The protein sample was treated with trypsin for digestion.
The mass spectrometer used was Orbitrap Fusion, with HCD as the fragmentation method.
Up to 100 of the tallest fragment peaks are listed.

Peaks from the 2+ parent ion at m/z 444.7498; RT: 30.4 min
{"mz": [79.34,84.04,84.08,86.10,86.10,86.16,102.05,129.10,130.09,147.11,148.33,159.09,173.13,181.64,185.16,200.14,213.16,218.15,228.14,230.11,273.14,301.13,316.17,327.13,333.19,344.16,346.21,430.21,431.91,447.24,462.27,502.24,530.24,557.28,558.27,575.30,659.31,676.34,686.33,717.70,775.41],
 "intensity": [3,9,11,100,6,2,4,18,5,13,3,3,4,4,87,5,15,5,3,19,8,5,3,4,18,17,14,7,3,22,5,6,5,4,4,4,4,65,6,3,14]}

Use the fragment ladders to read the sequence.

The precursor ion (m/z 444.7498, charge 2+) has a neutral mass of 887.485 Da.

y ladder (C-terminus first), start = water + proton (19.018):
y1 147.11: +128.09 = K
y2 333.19: +186.08 = W
y3 447.24: +114.05 = N
y4 575.30: +128.06 = Q
y5 676.34: +101.04 = T
y6 775.41: +99.07 = V
From the final y ion to the full peptide (MH+): 113.08 = L/I

The peptide in the match is LVTQNWK, at 887.487 Da by calculation. The mass differences alone cannot distinguish L from I.

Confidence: 99%
Annotation: y1 +K = 147.11, y2 +W = 333.19, y3 +N = 447.24, y4 +Q = 575.30, y5 +T = 676.34, y6 +V = 775.41, b2 +LV = 213.16, y1-H2O = 129.10, y1-NH3 = 130.09, y2-NH3 = 316.17, y3-NH3 = 430.21, y4-H2O = 557.28, y4-NH3 = 558.27, y5-NH3 = 659.31, a2 = 185.16, int TQ = 230.11, int NW-CO = 273.14, int NW = 301.13, int TQN = 344.16, int TQNW = 530.24, imm Q-NH3 = 84.04, imm K-NH3 = 84.08, imm L/I = 86.10, imm W = 159.09